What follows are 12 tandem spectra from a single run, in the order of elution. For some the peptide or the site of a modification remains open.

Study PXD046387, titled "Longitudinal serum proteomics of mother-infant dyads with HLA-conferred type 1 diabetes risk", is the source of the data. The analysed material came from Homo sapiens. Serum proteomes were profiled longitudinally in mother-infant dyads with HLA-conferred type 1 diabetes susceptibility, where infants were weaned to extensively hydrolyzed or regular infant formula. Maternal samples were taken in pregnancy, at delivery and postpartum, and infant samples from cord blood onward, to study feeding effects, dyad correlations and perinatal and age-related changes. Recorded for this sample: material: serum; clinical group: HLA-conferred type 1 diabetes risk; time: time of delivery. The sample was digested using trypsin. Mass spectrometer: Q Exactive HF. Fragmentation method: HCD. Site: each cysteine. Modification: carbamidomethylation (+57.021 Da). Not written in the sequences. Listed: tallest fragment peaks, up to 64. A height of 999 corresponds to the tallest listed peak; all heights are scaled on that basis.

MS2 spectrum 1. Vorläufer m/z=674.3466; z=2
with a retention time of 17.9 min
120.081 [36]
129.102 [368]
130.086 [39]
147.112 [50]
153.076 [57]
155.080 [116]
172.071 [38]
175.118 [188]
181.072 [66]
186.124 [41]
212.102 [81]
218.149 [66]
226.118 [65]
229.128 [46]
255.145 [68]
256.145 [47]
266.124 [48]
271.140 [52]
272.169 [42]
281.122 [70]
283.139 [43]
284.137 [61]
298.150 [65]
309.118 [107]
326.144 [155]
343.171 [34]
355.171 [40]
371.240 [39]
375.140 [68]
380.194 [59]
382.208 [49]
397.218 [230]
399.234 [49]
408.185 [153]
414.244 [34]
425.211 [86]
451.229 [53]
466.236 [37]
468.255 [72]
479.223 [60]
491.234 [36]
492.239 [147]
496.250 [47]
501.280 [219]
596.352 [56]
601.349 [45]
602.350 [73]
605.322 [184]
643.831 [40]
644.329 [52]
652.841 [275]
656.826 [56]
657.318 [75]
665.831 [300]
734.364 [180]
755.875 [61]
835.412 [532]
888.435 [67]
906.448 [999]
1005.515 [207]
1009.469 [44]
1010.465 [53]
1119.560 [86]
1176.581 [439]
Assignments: y1 +R (175.12), y4 +STE (492.24), y5 +I (605.32), y6 +E (734.36), y7 +T (835.41), y8 +A (906.45), y9 +V (1005.52), y10 +N (1119.56), y11 +G (1176.58), b2 +(+43.01)-KG (229.13), b3 +N (343.17), y8-H2O (888.44), b2-NH3 (212.10), b3-NH3 (326.14), b4-NH3 (425.21), b5-NH3 (496.25), parent-NH3++ (665.83), int. GN (172.07), int. GNV (271.14)
Peptide candidates: {"(+43.01)-KGNVATEISTER": "85%", "something unlisted": "15%"}
Elemental formula: C54H94N18O22
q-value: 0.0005
Neutral mass: 1346.679 Da
Stretches of unproven order: S9-E11

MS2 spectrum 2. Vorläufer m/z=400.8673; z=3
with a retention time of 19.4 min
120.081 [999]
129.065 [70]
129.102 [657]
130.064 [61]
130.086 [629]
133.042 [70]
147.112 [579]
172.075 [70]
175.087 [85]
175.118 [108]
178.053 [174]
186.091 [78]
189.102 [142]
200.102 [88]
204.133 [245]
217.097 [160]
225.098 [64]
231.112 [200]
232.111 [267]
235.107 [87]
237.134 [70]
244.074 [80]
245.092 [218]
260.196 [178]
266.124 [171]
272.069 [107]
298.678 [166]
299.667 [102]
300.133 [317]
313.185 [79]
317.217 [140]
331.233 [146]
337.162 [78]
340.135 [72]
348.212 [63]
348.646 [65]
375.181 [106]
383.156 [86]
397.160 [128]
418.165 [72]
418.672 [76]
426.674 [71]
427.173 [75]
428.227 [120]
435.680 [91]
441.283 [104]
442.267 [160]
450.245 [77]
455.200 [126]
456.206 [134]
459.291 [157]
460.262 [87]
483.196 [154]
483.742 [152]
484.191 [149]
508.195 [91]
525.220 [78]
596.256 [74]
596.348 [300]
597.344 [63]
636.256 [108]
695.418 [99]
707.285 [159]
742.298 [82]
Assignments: y1 +K (147.11), y2 +L (260.20), y3 +A (331.23), y4 +Q (459.29), y5 +H (596.35), y5++ (298.68), y6 +V (695.42), y6++ (348.21), y7++ +C (428.23), b2 +D(-18.01)F (245.09), b6 (742.30), b7++ +Q (435.68), y1-H2O (129.10), y1-NH3 (130.09), y4-H2O (441.28), y4-NH3 (442.27), b7-H2O++ (426.67), a2 (217.10), int. QA (200.10), int. VH (237.13), int. HQ (266.12), int. QAL (313.19), int. HQA (337.16), int. HQAL (450.25), int. CVHQ (525.22), imm. F (120.08), imm. C(cam) (133.04), b7-H2O++ isotope (427.17)
Peptide candidates: {"D(-18.01)FTCVHQALK": "80%", "DFT(-18.01)CVHQALK": "5%"}
Neutral mass: 1199.580 Da

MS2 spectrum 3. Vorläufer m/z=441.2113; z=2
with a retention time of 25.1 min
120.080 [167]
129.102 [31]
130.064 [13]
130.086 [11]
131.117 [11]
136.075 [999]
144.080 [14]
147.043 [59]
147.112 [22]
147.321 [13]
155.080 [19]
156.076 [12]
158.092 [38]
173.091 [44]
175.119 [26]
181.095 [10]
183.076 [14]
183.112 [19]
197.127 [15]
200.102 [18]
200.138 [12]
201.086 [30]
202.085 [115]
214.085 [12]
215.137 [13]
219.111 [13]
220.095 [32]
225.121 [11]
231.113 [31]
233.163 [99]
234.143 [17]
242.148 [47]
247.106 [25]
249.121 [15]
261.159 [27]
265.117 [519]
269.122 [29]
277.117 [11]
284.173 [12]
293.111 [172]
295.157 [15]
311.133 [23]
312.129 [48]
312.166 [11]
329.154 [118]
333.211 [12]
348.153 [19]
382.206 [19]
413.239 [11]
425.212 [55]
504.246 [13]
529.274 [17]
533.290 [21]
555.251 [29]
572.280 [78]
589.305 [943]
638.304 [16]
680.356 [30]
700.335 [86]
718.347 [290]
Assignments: y1 +R (175.12), y3 +N(-17.03)G (329.15), y5 +FL (589.31), y5++ (295.16), y6 +E (718.35), b2 +YE (293.11), y1-NH3 (158.09), y3-NH3 (312.13), y4-NH3 (425.21), y5-NH3 (572.28), y6-H2O (700.34), a2 (265.12), int. FL-CO (233.16), int. EF-CO (249.12), int. FL (261.16), int. EF (277.12), imm. F (120.08), imm. Y (136.08)
Peptide candidates: {"YEFLN(-17.03)GR": "55%", "something unlisted": "45%"}
Neutral mass: 880.408 Da

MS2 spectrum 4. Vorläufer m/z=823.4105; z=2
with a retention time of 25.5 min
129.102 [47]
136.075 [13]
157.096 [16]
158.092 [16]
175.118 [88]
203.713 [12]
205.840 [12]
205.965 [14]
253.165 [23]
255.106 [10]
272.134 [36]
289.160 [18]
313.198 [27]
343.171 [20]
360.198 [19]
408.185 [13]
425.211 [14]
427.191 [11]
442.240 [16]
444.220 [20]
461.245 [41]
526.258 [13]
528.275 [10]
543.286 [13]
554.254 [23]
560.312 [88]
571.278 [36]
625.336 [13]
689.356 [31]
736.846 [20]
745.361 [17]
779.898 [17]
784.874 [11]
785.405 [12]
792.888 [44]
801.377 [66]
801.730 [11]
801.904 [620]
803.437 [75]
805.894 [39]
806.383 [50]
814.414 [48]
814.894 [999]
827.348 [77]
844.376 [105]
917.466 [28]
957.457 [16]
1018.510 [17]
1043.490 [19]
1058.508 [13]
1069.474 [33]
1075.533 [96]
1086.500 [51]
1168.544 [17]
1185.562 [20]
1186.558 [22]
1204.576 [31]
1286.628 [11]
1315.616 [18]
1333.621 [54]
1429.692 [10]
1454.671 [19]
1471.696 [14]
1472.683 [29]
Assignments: y1 +R (175.12), y2 +N (289.16), y3 +A (360.20), y4 +T (461.25), y5 +V (560.31), y6 +E (689.36), y8 +DL (917.47), y9 +T (1018.51), y10 +G (1075.53), y11 +E (1204.58), y12 +E (1333.62), y13++ +R (745.36), b1 +(+43.01)-I (157.10), b2 +R (313.20), b3 +E (442.24), b4 +E (571.28), b7 +GTD (844.38), b8 +L (957.46), b9 +E (1086.50), b10 +V (1185.56), b11 +T (1286.63), b13 +AN (1471.70), y1-NH3 (158.09), y2-NH3 (272.13), y3-NH3 (343.17), y4-NH3 (444.22), y5-NH3 (543.29), y7-NH3 (785.41), y10-NH3 (1058.51), y11-H2O (1186.56), y12-H2O (1315.62), y13-NH3 (1472.68), y13-NH3++ (736.85), b3-NH3 (425.21), b4-NH3 (554.25), b7-NH3 (827.35), b9-NH3 (1069.47), b10-NH3 (1168.54), b13-NH3 (1454.67), a1 (129.10), parent-NH3++ (814.89)
Peptide candidates: {"(+43.01)-IREEGTDLEVTANR": "90%"}
Elemental formula: C66H112N22O27
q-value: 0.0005
Neutral mass: 1644.806 Da
Stretches of unproven order: none

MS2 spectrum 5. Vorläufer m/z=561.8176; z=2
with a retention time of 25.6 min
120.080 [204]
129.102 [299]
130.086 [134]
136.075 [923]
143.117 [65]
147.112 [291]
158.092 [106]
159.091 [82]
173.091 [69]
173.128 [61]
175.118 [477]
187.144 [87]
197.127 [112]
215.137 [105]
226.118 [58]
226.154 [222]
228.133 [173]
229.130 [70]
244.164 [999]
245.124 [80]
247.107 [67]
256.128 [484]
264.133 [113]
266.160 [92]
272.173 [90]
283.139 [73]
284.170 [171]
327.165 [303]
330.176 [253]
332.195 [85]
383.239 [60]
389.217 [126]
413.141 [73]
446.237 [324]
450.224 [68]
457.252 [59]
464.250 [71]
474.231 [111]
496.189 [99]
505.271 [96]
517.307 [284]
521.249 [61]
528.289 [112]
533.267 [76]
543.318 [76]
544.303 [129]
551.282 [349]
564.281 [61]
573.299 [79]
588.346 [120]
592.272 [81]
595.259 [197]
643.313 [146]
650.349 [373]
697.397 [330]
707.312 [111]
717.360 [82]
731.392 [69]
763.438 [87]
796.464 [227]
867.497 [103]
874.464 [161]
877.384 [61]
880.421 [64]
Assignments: y1 +K (147.11), y2 +H (284.17), y3 +V (383.24), y6 +SQV (697.40), y7 +V (796.46), y8 +A (867.50), b2 +(+27.99)-NL (256.13), b3 +A (327.17), y1-H2O (129.10), y1-NH3 (130.09), y2-H2O (266.16), a2 (228.13)
Peptide candidates: {"(+27.99)-NLAVSQVVHK": "85%", "something unlisted": "15%"}
Elemental formula: C49H83N15O15
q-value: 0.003
Neutral mass: 1121.621 Da
Stretches of unproven order: N1-L2, S5-V7

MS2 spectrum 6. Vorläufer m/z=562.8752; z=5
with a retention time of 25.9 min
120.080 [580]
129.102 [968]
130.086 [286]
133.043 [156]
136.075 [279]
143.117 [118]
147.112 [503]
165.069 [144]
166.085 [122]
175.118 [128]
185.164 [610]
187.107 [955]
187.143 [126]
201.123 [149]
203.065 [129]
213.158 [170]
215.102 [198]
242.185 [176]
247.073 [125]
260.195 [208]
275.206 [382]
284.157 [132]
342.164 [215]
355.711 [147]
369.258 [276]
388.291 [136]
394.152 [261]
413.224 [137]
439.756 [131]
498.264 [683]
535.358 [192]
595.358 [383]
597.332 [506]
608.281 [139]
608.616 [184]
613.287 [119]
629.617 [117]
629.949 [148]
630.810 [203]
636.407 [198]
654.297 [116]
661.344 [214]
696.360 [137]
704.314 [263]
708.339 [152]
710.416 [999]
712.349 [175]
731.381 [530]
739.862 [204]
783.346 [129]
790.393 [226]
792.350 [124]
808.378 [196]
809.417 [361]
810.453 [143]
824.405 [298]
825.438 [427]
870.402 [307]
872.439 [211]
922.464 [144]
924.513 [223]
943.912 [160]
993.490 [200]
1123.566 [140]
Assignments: y1 +K (147.11), y2 +K (275.21), y3 +L (388.29), y4 +F (535.36), y5 +T (636.41), y9 (1123.57), y10++ +H (630.81), y12++ +AF (739.86), y13++ +T (790.39), y14++ +C (870.40), y15++ +M(+15.99) (943.91), y15+++ (629.62), b2 +LV (213.16), b3 +R (369.26), b6 +P(+15.99)EV (710.42), b6++ (355.71), b7 +D (825.44), b7++ (413.22), b8 +V (924.51), y1-H2O (129.10), y1-NH3 (130.09), a2 (185.16), int. P(+15.99)EV (342.16), int. VRP(+15.99)E (498.26), imm. F (120.08), imm. C(cam) (133.04), y15+++ isotope (629.95)
Peptide candidates: {"LVRP(+15.99)EVDVM(+15.99)CTAFHDNEETFLKK": "45%", "something unlisted": "55%"}
Neutral mass: 2809.340 Da

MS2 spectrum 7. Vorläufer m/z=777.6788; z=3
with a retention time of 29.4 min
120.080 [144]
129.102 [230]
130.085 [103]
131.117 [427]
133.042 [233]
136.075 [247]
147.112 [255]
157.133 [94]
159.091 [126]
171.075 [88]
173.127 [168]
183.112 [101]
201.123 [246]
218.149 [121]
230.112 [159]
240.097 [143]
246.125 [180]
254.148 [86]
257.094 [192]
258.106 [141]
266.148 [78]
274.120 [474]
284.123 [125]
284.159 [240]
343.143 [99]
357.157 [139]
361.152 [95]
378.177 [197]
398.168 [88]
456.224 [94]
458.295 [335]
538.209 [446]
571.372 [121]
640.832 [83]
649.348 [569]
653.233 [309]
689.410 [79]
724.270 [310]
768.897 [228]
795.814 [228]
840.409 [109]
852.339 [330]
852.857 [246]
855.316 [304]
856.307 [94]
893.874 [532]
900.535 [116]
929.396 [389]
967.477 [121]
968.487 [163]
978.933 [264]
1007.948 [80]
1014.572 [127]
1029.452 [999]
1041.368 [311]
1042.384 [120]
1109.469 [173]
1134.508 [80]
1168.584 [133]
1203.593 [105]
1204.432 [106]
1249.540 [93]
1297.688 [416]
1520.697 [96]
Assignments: y1 +K (147.11), y2 +A (218.15), y3 +C (378.18), y4 +C (538.21), y5 +D (653.23), y6 +A (724.27), y7 +M (855.32), y9 +GE (1041.37), y10 +Y (1204.43), y13++ +RET (795.81), y15++ +T(-18.01)L (893.87), y16++ +A (929.40), y17++ +V (978.93), y18++ +T (1029.45), y19++ +C (1109.47), b2 +LC (274.12), y1-H2O (129.10), y1-NH3 (130.09), y2-NH3 (201.12), y3-NH3 (361.15), b3-H2O (357.16), b4-H2O (456.22), a2 (246.13), int. VAT(-18.01) (254.15), imm. C(cam) (133.04), imm. Y (136.08)
Peptide candidates: {"LCTVAT(-18.01)LRETYGEMADCCAK": "70%", "LCTVATLRET(-18.01)YGEMADCCAK": "10%", "LCTVATLRE(-18.01)TYGEMADCCAK": "5%"}
Neutral mass: 2330.015 Da

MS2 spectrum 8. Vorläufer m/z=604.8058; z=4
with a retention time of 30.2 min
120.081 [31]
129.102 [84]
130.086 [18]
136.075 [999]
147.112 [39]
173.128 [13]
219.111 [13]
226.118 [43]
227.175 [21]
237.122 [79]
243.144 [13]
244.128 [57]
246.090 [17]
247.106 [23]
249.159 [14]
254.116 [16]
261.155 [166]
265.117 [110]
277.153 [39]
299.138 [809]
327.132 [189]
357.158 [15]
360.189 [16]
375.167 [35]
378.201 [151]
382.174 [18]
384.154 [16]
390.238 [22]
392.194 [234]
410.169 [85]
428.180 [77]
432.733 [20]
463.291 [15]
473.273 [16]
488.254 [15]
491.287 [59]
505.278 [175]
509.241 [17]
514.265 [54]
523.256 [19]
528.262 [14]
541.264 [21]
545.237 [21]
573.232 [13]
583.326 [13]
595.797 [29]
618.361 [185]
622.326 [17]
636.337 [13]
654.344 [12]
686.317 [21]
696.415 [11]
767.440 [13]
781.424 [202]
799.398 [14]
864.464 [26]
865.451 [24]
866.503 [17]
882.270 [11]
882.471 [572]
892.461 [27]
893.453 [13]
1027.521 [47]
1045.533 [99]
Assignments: y5 (583.33), y6 +L (696.42), y7 +A (767.44), y8 +V (866.50), imm. F (120.08)
Peptide candidates: {"QQNAQGGFSSTQDTVVALHALSR with an M+1 precursor": "55%", "something unlisted": "45%"}
Neutral mass: 2415.194 Da (M+1 peak)

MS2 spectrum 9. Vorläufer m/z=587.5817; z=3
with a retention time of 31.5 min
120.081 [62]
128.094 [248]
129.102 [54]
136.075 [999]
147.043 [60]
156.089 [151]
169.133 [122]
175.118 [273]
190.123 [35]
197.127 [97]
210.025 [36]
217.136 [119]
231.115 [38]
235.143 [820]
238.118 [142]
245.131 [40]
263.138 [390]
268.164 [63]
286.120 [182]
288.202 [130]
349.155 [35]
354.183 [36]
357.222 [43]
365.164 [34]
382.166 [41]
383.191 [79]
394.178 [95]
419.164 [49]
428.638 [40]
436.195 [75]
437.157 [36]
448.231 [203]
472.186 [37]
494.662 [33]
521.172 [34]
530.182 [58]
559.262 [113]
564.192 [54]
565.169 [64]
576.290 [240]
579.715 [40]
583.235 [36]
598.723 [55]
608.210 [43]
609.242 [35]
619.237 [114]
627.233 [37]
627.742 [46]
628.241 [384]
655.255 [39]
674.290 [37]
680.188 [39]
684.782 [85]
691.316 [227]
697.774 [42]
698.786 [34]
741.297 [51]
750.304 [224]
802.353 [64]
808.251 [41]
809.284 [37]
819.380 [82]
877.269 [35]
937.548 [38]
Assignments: y1 +R (175.12), y2 +I (288.20), y3 +C (448.23), y4 +Q (576.29), y5 +D (691.32), y6 +Q (819.38), y10++ (627.74), b2 +YV (263.14), b3 +M (394.18), y4-NH3 (559.26), y5-NH3 (674.29), y6-NH3 (802.35), b2-H2O (245.13), a2 (235.14), int. PV-CO (169.13), int. PV (197.13), int. VM (231.12), int. PVA (268.16), imm. Y (136.08)
Peptide candidates: {"YVMLPVADQDQCIR with an iron(III) ion in place of three protons (+52.911 Da); the site is not settled": "90%"}
Neutral mass: 1759.723 Da

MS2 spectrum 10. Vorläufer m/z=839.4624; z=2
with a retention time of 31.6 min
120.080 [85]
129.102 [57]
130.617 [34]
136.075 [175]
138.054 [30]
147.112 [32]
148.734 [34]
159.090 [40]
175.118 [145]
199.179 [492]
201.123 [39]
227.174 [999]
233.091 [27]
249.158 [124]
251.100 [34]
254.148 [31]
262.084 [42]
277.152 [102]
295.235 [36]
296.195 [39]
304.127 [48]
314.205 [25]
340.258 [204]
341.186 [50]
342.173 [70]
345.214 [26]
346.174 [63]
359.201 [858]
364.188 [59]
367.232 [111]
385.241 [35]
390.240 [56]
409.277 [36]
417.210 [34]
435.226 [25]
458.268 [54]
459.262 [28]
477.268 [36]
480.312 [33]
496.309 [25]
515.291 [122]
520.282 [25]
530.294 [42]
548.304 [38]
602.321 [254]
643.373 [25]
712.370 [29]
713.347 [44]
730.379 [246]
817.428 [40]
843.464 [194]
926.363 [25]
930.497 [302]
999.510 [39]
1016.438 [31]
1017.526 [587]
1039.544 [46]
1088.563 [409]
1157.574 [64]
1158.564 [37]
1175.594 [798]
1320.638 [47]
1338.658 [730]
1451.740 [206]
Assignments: no ion series assigned
Peptide candidates: unidentified
Neutral mass: 1676.910 Da

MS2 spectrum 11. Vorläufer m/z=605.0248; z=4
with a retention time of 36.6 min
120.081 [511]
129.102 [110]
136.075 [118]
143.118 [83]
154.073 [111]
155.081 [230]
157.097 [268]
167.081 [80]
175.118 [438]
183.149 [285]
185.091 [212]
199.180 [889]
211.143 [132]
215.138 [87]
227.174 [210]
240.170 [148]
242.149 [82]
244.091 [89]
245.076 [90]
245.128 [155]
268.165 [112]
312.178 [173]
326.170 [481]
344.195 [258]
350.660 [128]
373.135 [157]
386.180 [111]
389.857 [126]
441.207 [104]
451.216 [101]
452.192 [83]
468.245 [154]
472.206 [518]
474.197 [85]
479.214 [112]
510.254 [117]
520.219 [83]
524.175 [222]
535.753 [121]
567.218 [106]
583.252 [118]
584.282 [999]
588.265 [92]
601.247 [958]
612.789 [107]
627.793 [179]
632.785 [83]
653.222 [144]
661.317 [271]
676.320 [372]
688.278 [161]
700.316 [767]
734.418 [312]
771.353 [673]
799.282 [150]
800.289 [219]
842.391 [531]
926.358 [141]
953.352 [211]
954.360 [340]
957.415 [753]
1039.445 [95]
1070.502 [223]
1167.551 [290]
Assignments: y1 +R (175.12), y2 +H (312.18), y3 +C (472.21), y4 +E (601.25), y5 +V (700.32), y5++ (350.66), y6 +A (771.35), y6++ (386.18), y7 +A (842.39), y8 +D (957.42), y8++ (479.21), y9 +L (1070.50), y9++ (535.75), y10 +P (1167.55), y10++ (584.28), y10+++ (389.86), y11++ +S (627.79), y12++ +P (676.32), y12+++ (451.22), y18+++ (688.28), b2 +LL (227.17), b6 (799.28), b8 +PG (953.35), a2 (199.18), int. PG (155.08), int. PS-CO (157.10), int. PS-H2O (167.08), int. IP-CO (183.15), int. PS (185.09), int. IP (211.14), int. LQ (242.15), int. FP (245.13), int. PGI (268.17), int. PLD (326.17), int. PLDAA (468.25), int. PSPLD (510.25), imm. F (120.08)
Peptide candidates: {"LLQDEFPGIPSPLDAAVECHR and an iron(III) ion in place of three protons (+52.911 Da), position not fixed by the fragments": "90%"}
Neutral mass: 2416.070 Da

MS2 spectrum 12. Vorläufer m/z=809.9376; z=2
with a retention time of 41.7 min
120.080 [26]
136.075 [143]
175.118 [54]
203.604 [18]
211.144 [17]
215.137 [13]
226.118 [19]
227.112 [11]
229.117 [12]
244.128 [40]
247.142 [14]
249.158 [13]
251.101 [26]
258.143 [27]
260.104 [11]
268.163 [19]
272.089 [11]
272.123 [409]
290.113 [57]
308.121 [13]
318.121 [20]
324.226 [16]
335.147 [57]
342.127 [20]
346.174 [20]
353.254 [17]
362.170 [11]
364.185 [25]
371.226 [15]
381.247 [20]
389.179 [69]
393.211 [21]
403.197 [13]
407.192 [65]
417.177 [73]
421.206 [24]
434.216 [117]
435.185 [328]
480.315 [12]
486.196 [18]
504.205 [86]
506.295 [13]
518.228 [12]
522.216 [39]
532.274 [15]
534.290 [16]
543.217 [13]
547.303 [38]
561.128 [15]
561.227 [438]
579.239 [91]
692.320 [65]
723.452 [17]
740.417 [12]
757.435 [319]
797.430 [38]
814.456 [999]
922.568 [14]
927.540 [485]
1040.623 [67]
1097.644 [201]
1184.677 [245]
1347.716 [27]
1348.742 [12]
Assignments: y1 +R (175.12), y2 +C (335.15), y3 +V (434.22), y4 +I (547.30), y6 +PL (757.44), y7 +G (814.46), y8 +I (927.54), y9 +L (1040.62), y10 +G (1097.64), y11 +S (1184.68), b2 +(+43.01)-DL (272.12), b3 +Y (435.19), b4 +S (522.22), b5 +G (579.24), b6 +L (692.32), y2-NH3 (318.12), y7-NH3 (797.43), b3-H2O (417.18), b4-H2O (504.21), b5-H2O (561.23), a2 (244.13), a3 (407.19), int. PL (211.14), int. YS (251.10), int. SGL (258.14), int. VC (260.10), int. IGP (268.16), int. YSG-H2O (290.11), int. YSG (308.12), int. PLI (324.23), int. LYS-H2O (346.17), int. LYS (364.19), int. SGLI (371.23), int. LIGP (381.25), int. LYSG (421.21), imm. Y (136.08)
Peptide candidates: {"(+43.01)-DLYSGLIGPLIVCR": "85%", "something unlisted": "15%"}
Elemental formula: C72H119N19O21S
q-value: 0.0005
Neutral mass: 1617.861 Da
Stretches of unproven order: D1-L2, P9-L10